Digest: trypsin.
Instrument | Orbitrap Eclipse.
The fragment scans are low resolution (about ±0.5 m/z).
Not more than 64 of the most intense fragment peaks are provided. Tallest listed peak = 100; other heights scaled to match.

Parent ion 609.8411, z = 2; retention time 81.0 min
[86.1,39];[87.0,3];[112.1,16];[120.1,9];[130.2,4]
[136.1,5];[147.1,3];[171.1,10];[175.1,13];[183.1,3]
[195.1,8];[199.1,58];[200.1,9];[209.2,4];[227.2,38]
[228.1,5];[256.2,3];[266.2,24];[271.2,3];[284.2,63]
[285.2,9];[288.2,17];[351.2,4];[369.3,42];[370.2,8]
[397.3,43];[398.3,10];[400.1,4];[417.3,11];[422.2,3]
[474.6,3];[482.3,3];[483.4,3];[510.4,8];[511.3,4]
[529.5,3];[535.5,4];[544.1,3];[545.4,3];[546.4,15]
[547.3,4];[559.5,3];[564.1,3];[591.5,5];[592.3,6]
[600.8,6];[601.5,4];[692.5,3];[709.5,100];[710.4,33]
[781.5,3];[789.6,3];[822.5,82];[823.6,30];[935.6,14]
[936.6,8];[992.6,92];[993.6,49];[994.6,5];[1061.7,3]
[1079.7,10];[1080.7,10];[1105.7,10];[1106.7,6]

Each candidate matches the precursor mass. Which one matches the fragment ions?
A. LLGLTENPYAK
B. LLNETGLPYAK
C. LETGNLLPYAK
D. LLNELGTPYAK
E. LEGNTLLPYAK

Answer: A
Ion types: b and y; matched: 9 for A, 5 for B, 3 for C, 4 for D and 3 for E.

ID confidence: confident, 99%
Ions assigned: {"147.1": "y1", "592.3": "y5", "822.5": "y7", "935.6": "y8", "992.6": "y9", "1105.7": "y10", "227.2": "b2", "284.2": "b3", "397.3": "b4", "130.2": "y1-NH3", "209.2": "b2-H2O", "266.2": "b3-H2O", "199.1": "a2", "256.2": "a3", "369.3": "a4", "136.1": "Imm-Y", "398.3": "b4+i", "823.6": "y7+i", "936.6": "y8+i", "993.6": "y9+i", "1106.7": "y10+i"}